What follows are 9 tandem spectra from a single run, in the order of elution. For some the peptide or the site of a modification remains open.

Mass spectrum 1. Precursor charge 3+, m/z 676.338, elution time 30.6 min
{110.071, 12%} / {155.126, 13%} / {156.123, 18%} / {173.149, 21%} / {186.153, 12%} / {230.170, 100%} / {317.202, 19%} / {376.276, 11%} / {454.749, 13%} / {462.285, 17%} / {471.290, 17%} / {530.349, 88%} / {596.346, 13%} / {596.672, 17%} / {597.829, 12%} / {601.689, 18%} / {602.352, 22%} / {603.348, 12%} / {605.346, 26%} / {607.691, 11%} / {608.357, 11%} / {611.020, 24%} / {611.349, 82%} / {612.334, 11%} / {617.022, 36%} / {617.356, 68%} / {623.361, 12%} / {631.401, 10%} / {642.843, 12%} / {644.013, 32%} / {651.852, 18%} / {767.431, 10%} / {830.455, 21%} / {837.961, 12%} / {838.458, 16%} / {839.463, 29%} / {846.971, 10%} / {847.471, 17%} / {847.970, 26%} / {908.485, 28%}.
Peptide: [TMT6plex]-SHSAGRT[Phospho]PGRT[Phospho]PGK[TMT6plex]
ID confidence: likely
Not ruled out: none found
Annotated peaks: 110.07: imm(H), 230.17: whole tag, 317.20: b1, 376.28: y1, 454.75: b7-H3PO4 2+, 462.29: y7-H3PO4 2+, 530.35: y3, 612.33: b4, 908.49: b7-H3PO4

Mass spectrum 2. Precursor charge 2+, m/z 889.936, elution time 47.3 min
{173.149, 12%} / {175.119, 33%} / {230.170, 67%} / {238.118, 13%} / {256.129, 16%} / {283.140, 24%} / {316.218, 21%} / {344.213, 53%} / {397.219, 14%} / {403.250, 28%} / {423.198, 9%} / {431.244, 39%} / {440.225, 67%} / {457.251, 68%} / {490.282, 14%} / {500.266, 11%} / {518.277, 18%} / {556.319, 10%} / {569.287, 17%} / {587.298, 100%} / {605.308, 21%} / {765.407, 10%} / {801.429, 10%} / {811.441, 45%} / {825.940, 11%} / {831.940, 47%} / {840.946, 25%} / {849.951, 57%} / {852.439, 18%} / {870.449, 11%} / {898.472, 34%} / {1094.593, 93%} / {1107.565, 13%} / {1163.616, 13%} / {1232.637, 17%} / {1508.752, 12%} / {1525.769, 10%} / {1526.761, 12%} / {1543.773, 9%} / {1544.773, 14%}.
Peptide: [TMT6plex]-NSSS[Phospho]PVSPASVPGQR
ID confidence: likely
Not ruled out: [TMT6plex]-NSSSPVS[Phospho]PASVPGQR - unlikely
Same sequence; the site is what is uncertain.
Annotated peaks for the leading candidate: 175.12: y1, 230.17: whole tag, 238.12: int. SPA-H2O, 256.13: int. SPA, 283.14: int. PGQ, 316.22: a1, 344.21: b1, 397.22: y8-H2O 2+, 403.25: a2, 431.24: b2, 440.23: y4-NH3, 457.25: y4, 490.28: a3, 500.27: b3-H2O, 518.28: b3, 556.32: y5, 587.30: b4-H3PO4, 811.44: y8, 840.95: p-H3PO4 2+, 870.45: b7-H3PO4, 898.47: y9, 1094.59: y11, 1163.62: y12-H3PO4

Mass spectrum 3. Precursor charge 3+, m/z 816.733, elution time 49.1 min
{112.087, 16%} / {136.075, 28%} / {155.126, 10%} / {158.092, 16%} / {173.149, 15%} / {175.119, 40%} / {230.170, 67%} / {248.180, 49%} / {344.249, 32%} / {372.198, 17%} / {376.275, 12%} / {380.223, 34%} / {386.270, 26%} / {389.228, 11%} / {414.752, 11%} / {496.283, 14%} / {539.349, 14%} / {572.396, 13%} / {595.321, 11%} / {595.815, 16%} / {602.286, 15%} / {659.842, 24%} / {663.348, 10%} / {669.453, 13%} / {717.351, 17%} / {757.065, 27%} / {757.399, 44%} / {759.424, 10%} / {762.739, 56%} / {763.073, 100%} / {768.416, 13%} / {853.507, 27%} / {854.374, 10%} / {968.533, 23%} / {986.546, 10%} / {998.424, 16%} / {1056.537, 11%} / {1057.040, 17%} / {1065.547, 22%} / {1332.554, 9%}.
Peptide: [TMT6plex]-RVALS[Phospho]DDETK[TMT6plex]ETENM[Oxidation]R
ID confidence: possible
Not ruled out: [TMT6plex]-RVALSDDETK[TMT6plex]ET[Phospho]ENM[Oxidation]R - unlikely; [TMT6plex]-RVALSDDET[Phospho]K[TMT6plex]ETENM[Oxidation]R - unlikely
Same sequence; the site is what is uncertain.
Annotated peaks for the leading candidate: 112.09: imm(R-NH3), 158.09: y1-NH3, 175.12: y1, 230.17: whole tag, 372.20: y3-CH4SO, 386.27: b1, 539.35: b3-NH3, 602.29: y5-CH4SO, 669.45: b4, 853.51: b6-H3PO4, 968.53: b7-H3PO4

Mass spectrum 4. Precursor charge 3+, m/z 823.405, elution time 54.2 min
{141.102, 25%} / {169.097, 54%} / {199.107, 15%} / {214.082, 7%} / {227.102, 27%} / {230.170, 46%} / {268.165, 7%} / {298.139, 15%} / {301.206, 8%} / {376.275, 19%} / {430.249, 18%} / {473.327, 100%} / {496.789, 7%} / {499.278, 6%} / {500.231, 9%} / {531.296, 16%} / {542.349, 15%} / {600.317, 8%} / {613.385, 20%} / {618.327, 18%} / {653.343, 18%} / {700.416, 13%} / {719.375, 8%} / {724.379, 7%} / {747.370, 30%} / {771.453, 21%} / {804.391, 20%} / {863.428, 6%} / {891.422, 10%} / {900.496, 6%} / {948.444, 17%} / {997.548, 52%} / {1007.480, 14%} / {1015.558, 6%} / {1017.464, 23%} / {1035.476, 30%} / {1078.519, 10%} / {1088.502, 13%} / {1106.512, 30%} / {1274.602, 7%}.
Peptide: [TMT6plex]-AETSEGSGSAPAVPEASAS[Phospho]PK[TMT6plex]
ID confidence: confident
Not ruled out: none found
PTMs: a TMT 6/10/11-plex tag on the N-terminus, phosphorylation on S19 and a TMT 6/10/11-plex tag on K21
Calculated monoisotopic mass: 2467.1885 Da
Explained intensity: 93%
Annotated peaks: 141.10: int. AP-CO, 169.10: int. AP, 199.11: int. PE-CO, 227.10: int. PE, 230.17: whole tag, 268.17: int. PAV, 298.14: int. PEA, 301.21: b1, 376.28: y1, 430.25: b2, 473.33: y2, 499.28: y8-H3PO4 2+, 531.30: b3, 542.35: y3-H3PO4, 600.32: b4-H2O, 613.39: y4-H3PO4, 618.33: b4, 700.42: y5-H3PO4, 719.38: a5, 747.37: b5, 771.45: y6-H3PO4, 804.39: b6, 863.43: a7, 891.42: b7, 900.50: y7-H3PO4, 948.44: b8, 997.55: y8-H3PO4, 1007.48: a9, 1017.46: b9-H2O, 1035.48: b9, 1078.52: a10, 1088.50: b10-H2O, 1106.51: b10, 1274.60: b12

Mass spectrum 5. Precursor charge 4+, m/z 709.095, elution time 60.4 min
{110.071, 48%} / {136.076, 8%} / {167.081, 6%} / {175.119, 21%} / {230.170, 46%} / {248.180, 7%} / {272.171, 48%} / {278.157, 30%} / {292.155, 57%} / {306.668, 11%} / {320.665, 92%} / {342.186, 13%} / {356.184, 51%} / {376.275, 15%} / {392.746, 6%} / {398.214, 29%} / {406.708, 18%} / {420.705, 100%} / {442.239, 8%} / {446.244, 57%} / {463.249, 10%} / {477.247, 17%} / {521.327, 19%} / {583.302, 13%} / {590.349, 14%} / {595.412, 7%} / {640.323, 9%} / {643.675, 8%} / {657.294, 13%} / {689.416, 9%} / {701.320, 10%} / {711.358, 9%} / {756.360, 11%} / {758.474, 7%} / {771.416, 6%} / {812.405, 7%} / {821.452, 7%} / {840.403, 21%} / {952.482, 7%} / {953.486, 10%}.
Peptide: [TMT6plex]-TDHGAEIVYK[TMT6plex]S[Phospho]PVVSGDTS[Phospho]PR
ID confidence: likely
Not ruled out: [TMT6plex]-TDHGAEIVYK[TMT6plex]S[Phospho]PVVSGDT[Phospho]SPR - unlikely
Same sequence; the site is what is uncertain.
Annotated peaks for the leading candidate: 110.07: imm(H), 136.08: imm(Y), 175.12: y1, 230.17: whole tag, 272.17: y2, 292.16: b3 2+, 320.67: b4 2+, 356.18: b5 2+, 420.71: b6 2+, 442.24: y4-H3PO4, 446.24: b2, 477.25: b7 2+, 521.33: int. YK[TMT6plex], 583.30: b3, 640.32: b4, 701.32: y7-H3PO4, 711.36: b5, 812.41: a6, 821.45: b11-H3PO4 2+, 840.40: b6, 953.49: b7

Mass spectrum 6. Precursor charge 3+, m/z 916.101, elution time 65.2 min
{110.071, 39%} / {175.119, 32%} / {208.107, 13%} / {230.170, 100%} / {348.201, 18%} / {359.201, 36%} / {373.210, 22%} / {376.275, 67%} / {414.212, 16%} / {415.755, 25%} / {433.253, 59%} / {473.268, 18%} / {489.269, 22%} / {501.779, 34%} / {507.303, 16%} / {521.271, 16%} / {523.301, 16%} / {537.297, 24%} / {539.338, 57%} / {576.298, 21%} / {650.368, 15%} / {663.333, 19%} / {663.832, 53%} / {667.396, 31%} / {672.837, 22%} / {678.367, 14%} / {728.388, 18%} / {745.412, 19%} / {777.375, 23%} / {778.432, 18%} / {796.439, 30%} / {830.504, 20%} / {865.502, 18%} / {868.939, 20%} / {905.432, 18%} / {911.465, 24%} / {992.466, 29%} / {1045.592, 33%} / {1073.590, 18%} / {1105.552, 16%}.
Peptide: [TMT6plex]-RTGSNISGASS[Phospho]DIS[Phospho]LDEQYK[TMT6plex]
ID confidence: possible
Not ruled out: [TMT6plex]-RTGSNISGAS[Phospho]SDIS[Phospho]LDEQYK[TMT6plex] - unlikely
Same sequence; the site is what is uncertain.
Annotated peaks for the leading candidate: 230.17: whole tag, 373.21: b5 2+, 376.28: y1, 473.27: b7 2+, 501.78: b8 2+, 537.30: b9 2+, 539.34: y2, 650.37: y3-NH3, 667.40: y3, 672.84: b12-H3PO4 2+, 728.39: b5-NH3, 745.41: b5, 778.43: y4-H2O, 796.44: y4, 911.47: y5, 1045.59: a9, 1073.59: b9

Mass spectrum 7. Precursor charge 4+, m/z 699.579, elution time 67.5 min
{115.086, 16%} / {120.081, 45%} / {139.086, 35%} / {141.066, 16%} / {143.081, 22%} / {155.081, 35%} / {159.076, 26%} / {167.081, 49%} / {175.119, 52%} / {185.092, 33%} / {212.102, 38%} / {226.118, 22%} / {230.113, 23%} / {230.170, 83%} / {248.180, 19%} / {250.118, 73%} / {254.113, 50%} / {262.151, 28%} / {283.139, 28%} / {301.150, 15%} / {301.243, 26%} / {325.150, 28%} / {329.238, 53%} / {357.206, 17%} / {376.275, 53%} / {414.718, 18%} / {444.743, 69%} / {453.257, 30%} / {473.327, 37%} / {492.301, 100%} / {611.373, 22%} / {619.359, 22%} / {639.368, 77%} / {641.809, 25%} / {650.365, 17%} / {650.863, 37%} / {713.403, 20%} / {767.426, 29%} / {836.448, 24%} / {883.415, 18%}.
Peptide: [TMT6plex]-VYFQS[Phospho]PPGAAGEGPGGADDEGPVRR
ID confidence: probable
Not ruled out: none found
PTMs: a TMT 6/10/11-plex tag on the N-terminus and phosphorylation on S5
Calculated monoisotopic mass: 2794.2915 Da
Explained intensity: 47%
Annotated peaks: 120.08: imm(F), 175.12: y1, 212.10: int. GPG, 226.12: int. PGA, 230.17: whole tag, 283.14: int. PGGA, 301.24: a1, 329.24: b1, 357.21: y6 2+, 414.72: y7 2+, 492.30: b2, 611.37: a3, 639.37: b3, 641.81: y13 2+, 713.40: y6, 767.43: b4, 836.45: b5-H3PO4

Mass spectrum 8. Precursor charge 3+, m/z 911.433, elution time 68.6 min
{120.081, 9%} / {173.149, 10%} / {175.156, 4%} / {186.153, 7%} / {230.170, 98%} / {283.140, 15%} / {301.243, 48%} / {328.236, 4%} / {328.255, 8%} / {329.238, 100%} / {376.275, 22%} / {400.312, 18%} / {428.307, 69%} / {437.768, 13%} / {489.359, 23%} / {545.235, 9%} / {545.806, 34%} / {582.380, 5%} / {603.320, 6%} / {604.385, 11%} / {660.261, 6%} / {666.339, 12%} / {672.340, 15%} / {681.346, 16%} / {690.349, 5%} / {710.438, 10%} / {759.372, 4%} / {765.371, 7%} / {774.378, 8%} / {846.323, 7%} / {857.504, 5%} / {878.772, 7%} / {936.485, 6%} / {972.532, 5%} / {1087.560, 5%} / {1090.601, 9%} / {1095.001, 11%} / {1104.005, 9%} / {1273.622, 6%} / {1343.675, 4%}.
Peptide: [TMT6plex]-VVPGQFDDADSS[Phospho]DSENRDLK[TMT6plex]
ID confidence: possible
Not ruled out: [TMT6plex]-VVPGQFDDADS[Phospho]SDSENRDLK[TMT6plex] - possible
Same sequence; the site is what is uncertain.
Annotated peaks for the leading candidate: 120.08: imm(F), 230.17: whole tag, 283.14: int. PGQ, 301.24: a1, 329.24: b1, 376.28: y1, 400.31: a2, 428.31: b2, 437.77: y5 2+, 489.36: y2, 545.24: int. PGQFD, 545.81: y7 2+, 582.38: b4, 603.32: y8 2+, 604.39: y3, 660.26: int. PGQFDD, 681.35: y10-H3PO4 2+, 710.44: b5, 774.38: y12-H3PO4 2+, 857.50: b6, 878.77: p-H3PO4 3+, 972.53: b7, 1087.56: b8, 1090.60: y7, 1104.01: y18-H3PO4 2+, 1273.62: b10

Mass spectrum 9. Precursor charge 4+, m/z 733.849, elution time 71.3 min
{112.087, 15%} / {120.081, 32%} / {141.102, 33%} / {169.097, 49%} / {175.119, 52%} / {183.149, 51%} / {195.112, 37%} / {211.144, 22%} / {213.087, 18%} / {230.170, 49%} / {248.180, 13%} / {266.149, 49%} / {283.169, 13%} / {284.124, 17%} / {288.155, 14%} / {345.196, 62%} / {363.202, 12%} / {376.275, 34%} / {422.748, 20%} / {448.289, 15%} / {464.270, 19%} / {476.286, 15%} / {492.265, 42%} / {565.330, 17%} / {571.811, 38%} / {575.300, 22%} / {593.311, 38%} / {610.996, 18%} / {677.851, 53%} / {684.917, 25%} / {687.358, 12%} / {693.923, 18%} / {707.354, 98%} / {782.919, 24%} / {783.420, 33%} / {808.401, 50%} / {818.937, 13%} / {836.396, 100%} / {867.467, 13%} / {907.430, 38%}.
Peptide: [TMT6plex]-DFTNEAPPAPLPDASAS[Phospho]PLS[Phospho]PHRR
ID confidence: likely
Not ruled out: [TMT6plex]-DFTNEAPPAPLPDAS[Phospho]ASPLS[Phospho]PHRR - unlikely
Same sequence; the site is what is uncertain.
Annotated peaks for the leading candidate: 112.09: imm(R-NH3), 120.08: imm(F), 141.10: int. AP-CO, 169.10: int. AP, 175.12: y1, 183.15: int. PL-CO, 195.11: int. PP, 211.14: int. PL, 213.09: int. PD, 230.17: whole tag, 266.15: int. APP, 283.17: y4 2+, 284.12: int. PDA, 345.20: b1, 363.20: int. PPAP, 422.75: y7-H3PO4 2+, 464.27: a2, 476.29: int. PPAPL, 492.27: b2, 565.33: y4, 575.30: b3-H2O, 593.31: b3, 707.35: b4, 808.40: a5, 836.40: b5, 907.43: b6

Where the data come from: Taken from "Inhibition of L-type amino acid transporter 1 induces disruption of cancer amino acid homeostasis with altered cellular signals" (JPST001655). Organism(s): Homo sapiens. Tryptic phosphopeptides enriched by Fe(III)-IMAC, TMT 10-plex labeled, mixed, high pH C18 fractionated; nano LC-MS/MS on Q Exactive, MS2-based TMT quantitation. Sample details: material: biliary tract cancer cells; strain: KKU-100; time: 15 min; extract: Fe(III)-IMAC phosphopeptide enrichment. The proteins were cleaved with trypsin. Instrument: Q Exactive.